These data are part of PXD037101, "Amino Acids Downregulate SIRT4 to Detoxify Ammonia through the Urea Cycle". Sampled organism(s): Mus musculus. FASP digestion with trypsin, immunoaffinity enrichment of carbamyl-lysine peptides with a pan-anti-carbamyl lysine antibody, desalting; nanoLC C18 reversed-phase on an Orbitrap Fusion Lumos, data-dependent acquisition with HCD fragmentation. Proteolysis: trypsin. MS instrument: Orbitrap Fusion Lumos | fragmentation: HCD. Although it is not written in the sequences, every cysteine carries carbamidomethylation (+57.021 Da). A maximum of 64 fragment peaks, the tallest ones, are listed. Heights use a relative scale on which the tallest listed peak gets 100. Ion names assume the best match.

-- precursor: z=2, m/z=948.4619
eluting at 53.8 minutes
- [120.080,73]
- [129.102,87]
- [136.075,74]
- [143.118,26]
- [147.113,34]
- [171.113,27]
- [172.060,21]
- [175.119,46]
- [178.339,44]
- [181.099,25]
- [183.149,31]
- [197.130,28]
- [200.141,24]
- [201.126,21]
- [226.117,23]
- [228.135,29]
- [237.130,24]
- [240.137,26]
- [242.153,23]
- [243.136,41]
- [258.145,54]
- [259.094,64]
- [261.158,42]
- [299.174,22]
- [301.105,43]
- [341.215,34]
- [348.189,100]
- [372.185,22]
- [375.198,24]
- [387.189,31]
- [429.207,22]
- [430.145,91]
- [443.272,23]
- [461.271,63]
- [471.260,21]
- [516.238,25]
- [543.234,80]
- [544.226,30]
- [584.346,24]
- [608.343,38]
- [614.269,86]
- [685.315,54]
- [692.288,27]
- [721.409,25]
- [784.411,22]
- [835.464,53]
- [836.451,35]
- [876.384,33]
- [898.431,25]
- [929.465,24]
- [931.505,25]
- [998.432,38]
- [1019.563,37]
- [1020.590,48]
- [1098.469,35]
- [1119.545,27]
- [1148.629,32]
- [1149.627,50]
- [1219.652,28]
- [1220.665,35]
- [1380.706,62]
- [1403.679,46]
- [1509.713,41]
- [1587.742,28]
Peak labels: 147.113 is y_1 +K, 261.158 is y_2 +N, 348.189 is y_3 +S, 461.271 is y_4 +L, 608.343 is y_5 +F, 836.451 is y_7 +N[Deamidated]L, 1020.590 is y_9 +AL, 1149.627 is y_10 +E, 1220.665 is y_11 +A, 1380.706 is y_12 +C, 1509.713 is y_13 +E, 258.145 is b_3 +SGL, 387.189 is b_4 +E, 516.238 is b_5 +E, 129.102 is y_1-H2O, 240.137 is b_3-H2O, 120.080 is immonium F
Interpretation: SGLEECAEALN[Deamidated]LFLSNK (confidence 0.80) or other (confidence 0.20)
Observed mass: 1894.909 Da